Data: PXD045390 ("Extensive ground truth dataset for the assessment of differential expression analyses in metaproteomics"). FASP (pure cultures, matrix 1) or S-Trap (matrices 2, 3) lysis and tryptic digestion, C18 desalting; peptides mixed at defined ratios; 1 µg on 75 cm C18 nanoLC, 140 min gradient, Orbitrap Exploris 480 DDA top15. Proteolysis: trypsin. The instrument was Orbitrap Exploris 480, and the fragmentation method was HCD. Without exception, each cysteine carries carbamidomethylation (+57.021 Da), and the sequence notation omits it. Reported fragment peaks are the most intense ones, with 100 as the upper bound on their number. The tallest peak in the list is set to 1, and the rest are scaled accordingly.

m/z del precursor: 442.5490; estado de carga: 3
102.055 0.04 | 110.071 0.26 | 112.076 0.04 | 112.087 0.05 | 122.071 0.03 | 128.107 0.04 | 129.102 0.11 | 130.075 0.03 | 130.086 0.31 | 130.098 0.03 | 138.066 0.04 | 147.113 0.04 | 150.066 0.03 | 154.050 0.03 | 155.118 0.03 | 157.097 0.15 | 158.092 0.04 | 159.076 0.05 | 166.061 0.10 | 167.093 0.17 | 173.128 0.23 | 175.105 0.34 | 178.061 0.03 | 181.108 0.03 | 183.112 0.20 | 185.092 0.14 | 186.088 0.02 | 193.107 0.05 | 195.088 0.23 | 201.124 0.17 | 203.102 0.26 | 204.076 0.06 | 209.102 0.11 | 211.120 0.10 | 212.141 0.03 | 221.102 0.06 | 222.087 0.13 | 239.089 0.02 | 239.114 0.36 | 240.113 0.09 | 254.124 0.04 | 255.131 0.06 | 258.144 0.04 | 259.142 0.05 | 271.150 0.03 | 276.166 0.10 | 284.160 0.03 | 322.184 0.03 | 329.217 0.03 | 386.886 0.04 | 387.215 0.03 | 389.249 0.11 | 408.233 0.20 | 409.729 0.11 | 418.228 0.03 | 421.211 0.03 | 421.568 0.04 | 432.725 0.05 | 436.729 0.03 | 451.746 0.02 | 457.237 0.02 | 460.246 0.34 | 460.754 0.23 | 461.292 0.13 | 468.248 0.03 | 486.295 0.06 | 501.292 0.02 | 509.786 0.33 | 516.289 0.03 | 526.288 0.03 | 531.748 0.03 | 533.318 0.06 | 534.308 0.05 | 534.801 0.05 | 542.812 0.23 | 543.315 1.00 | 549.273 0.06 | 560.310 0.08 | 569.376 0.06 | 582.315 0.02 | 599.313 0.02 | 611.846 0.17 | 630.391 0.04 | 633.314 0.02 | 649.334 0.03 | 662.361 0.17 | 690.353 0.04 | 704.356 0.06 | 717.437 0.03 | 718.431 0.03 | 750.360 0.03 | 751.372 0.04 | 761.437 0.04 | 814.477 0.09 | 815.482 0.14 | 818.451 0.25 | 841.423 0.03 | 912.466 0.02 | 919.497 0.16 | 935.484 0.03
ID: EVGQAHADLETR 90%
Mods: none; Chemical formula: C54H88N18O21; Calculated mass: 1324.6371 Da; Precursor error: -9.0 ppm; Explained intensity: 10%; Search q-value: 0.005; Observed mass: 1324.625 Da; Order taken from the database: E1-V2, G3-Q4, D8-E10, T11-R12
Peak labels:
ion	m/z
a1	102.06
imm H	110.07
imm R-NH3	112.09
y2-NH3++	130.08
y1-NH3	158.09
a2	201.12
a3	258.14
y2-NH3	259.14
y2	276.17
y7++	421.21
y10++	549.27
y5	633.31
y6	704.36
y7	841.42
y8	912.47
Another precursor seems to contribute: THNRPSGLALTR, charge 3, m/z 441.58; its peaks: b2 239.11, y3 389.25, y6 630.39, b7 750.36, y8 814.48